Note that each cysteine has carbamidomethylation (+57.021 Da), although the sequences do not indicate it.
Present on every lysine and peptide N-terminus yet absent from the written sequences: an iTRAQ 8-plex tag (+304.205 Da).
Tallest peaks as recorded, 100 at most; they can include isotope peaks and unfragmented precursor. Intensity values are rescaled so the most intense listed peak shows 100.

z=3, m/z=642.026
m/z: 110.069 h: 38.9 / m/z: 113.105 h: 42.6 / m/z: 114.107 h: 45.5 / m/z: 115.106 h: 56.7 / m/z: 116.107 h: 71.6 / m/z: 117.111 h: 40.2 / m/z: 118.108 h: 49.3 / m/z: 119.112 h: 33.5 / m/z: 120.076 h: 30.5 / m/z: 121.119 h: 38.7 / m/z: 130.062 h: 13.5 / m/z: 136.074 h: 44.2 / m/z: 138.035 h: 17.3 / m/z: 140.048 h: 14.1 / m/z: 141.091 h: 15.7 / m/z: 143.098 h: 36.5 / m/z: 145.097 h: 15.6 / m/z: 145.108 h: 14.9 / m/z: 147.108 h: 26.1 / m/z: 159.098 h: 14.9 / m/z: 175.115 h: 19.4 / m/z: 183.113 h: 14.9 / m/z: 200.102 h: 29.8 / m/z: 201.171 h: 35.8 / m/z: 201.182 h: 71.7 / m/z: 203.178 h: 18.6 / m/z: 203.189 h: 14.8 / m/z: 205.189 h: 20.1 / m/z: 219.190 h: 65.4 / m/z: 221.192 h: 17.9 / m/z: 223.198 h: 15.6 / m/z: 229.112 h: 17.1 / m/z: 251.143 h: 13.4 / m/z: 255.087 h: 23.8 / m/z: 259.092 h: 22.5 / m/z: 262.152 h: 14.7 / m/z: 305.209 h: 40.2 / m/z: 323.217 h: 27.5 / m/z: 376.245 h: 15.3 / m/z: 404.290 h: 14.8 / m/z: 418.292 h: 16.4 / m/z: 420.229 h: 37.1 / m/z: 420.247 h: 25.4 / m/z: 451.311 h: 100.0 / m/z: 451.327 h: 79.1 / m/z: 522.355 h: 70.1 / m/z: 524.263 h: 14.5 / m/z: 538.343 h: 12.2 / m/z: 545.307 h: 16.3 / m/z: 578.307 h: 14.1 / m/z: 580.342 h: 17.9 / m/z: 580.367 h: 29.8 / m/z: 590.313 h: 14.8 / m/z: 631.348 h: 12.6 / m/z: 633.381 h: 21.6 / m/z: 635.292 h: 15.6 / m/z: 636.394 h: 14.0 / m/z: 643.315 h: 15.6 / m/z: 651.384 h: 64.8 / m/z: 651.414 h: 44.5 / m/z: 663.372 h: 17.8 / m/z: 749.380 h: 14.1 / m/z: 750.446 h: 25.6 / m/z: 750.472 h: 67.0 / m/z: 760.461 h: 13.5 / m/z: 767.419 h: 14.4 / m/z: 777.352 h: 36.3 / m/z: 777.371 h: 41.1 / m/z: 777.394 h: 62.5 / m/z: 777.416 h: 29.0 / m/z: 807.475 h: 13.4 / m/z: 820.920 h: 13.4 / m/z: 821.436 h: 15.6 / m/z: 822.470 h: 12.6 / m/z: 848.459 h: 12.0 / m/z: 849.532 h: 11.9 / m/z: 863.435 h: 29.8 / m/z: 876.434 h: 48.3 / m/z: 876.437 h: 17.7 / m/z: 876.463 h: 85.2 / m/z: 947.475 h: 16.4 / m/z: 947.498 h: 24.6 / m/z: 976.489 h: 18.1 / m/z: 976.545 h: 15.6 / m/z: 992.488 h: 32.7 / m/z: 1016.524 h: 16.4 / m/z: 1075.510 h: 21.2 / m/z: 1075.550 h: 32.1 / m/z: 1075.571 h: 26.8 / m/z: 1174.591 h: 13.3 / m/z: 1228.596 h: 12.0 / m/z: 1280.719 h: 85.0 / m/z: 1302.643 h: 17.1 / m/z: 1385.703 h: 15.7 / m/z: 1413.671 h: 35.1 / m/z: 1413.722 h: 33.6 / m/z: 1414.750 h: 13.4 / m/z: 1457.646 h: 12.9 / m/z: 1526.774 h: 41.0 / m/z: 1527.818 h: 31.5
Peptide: N[+0.9840]GWGGVAQVVEAK, confident
Mods: deamidation on N1
Molecular formula: C72[13C]14H138N22[15N]2O25
Explained intensity: 33%
Cleavages seen: 9 of 12
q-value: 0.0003
Order not fixed by the main ion series: G2-G5
Annotated peaks: y1 451.311; b6 876.463; reporter ion 116.107; y2 522.355; y4 750.472; b5 777.394; reporter ion 115.106; reporter ion 118.108; reporter ion 114.107; y3 651.414; reporter ion 113.105; reporter ion 117.111; reporter ion 121.119; reporter ion 119.112; b8 1075.550; b1 420.247; b7 947.498; y3-18 633.381; b11-17 1385.703; a6 848.459; y5 849.532

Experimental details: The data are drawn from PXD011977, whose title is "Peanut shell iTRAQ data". The sample comes from Arachis hypogaea. Sample conditions: run type: fraction series; material: shell; extract: high-pH reversed-phase peptide fraction; itraq channels: mixed treatment conditions. Proteolytic enzyme: trypsin. Analysis was carried out on TripleTOF 5600.